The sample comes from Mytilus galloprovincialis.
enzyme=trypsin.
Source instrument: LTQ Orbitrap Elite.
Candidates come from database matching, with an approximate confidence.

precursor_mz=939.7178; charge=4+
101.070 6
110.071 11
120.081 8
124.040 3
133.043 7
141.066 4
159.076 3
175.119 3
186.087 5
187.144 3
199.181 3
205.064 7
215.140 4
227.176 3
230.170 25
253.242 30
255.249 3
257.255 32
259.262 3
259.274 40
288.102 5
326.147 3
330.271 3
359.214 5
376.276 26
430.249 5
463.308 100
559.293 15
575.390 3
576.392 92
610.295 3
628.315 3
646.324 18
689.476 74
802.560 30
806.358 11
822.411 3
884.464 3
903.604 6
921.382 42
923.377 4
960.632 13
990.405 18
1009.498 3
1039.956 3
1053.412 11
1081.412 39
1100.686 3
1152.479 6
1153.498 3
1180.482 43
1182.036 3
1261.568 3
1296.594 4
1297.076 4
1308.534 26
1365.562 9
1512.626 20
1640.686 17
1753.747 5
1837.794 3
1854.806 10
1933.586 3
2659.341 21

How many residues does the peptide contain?
Residue count: 32.

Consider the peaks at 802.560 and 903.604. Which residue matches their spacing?
Gap of 101.044 observed, consistent with residue mass 101.048 for threonine (T).

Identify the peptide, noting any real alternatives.
[TMT6plex]-EAESC[Carbamidomethyl]DC[Carbamidomethyl]VQGFQLTHSLGGGTGAGM[Oxidation]GTLLISK[TMT6plex]
Estimated confidence: 99%
Runners-up: none found

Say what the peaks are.
* 101.07 = imm. Q
* 110.07 = imm. H
* 120.08 = imm. F
* 133.04 = imm. C(cam)
* 141.07 = internal GT-H2O
* 159.08 = internal GT
* 186.09 = internal QG
* 187.14 = internal LT-CO
* 199.18 = internal LL-CO
* 205.06 = internal GM[Oxidation]
* 215.14 = internal LT
* 227.18 = internal LL
* 230.17 = tag ion
* 326.15 = internal THS
* 359.21 = b1
* 376.28 = y1
* 430.25 = b2
* 463.31 = y2
* 559.29 = b3
* 576.39 = y3
* 628.32 = b4-H2O
* 646.32 = b4
* 689.48 = y4
* 802.56 = y5
* 806.36 = b5
* 903.60 = y6
* 921.38 = b6
* 960.63 = y7
* 1039.96 = b16^2+
* 1053.41 = a7
* 1081.41 = b7
* 1100.69 = y9-CH4SO
* 1152.48 = a8
* 1180.48 = b8
* 1182.04 = b20^2+
* 1296.59 = b23^2+
* 1308.53 = b9
* 1365.56 = b10
* 1512.63 = b11
* 1640.69 = b12
* 1837.79 = b14-NH3
* 1854.81 = b14